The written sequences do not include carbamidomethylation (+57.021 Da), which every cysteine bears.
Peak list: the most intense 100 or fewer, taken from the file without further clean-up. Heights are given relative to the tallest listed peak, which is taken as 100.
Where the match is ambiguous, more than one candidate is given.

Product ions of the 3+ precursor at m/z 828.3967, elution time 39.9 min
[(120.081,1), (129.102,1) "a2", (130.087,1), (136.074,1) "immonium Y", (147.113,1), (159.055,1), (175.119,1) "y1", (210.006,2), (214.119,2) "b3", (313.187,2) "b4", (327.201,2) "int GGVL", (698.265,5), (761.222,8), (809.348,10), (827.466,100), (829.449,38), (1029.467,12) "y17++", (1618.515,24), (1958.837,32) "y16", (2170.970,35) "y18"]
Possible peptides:
- VGGVLVYSTCSVEEEEDAERVR | tentative, 60%
- other | tentative, 40%

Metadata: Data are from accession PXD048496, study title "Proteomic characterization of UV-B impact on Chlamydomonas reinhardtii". Sample source (organism): Chlamydomonas reinhardtii. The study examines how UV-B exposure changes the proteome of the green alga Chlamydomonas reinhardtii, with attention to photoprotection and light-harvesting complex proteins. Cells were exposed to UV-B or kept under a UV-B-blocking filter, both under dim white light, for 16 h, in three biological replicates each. Experimental condition: material: cells, membrane-enriched pellet; treatment: UV-B; time: 16 h; medium: High Salt Medium. The digestion used trypsin. Tandem mass spectra were obtained on Q Exactive HF.